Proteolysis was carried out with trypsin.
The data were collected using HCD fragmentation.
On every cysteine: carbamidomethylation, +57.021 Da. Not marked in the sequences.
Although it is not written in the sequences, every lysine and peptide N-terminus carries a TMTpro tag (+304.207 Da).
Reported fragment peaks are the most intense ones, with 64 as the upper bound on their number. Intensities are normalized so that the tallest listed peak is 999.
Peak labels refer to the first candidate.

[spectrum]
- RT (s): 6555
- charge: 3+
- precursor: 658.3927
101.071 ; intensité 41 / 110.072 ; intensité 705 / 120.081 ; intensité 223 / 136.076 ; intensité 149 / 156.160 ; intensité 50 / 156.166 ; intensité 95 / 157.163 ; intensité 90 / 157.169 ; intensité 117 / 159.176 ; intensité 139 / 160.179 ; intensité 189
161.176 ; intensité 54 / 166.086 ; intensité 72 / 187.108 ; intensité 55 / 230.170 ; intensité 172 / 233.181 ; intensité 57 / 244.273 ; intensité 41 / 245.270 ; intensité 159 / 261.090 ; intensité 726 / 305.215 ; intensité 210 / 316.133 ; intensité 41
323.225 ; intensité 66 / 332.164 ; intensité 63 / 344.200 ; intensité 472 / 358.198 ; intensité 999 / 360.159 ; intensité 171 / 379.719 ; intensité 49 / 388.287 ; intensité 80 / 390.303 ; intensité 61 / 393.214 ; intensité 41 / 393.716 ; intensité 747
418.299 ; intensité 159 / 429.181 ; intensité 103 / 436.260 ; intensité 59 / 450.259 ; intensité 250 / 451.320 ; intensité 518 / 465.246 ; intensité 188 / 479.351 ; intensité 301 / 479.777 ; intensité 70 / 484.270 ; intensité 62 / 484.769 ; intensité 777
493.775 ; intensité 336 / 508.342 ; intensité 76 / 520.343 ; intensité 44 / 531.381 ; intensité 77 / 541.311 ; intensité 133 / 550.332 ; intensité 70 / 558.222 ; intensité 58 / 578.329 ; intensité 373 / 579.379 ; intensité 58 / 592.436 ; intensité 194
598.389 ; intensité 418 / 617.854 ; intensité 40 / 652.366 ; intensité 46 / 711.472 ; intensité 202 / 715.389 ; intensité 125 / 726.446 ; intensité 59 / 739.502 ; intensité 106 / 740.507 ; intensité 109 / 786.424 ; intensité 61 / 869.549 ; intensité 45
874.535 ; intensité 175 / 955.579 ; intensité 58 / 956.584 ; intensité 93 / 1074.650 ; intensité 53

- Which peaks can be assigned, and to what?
  110.072  Imm-H
120.081  Imm-F
136.076  Imm-Y
305.215  intact tag
358.198  b3(2+)
393.716  b4(2+)
450.259  b5(2+)
451.320  y1
465.246  b1
484.769  b6-18(2+)
493.775  b6(2+)
541.311  b7-18(2+)
550.332  a2
578.329  b2
598.389  y2
711.472  y3
715.389  b3
786.424  b4
874.535  y4
1074.650  y6

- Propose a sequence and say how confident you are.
  CIHALSLYLFK [0.99]

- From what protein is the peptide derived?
  Ras GTPase-activating-like protein IQGAP1 (IQGAP1, P46940, Homo sapiens), residues 151 to 161 (other genes whose proteins hold it: 1).

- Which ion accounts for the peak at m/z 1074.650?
  The peak at m/z 1074.650 is assigned to y6, which represents the last 6 residues (SLYLFK), charge 1+.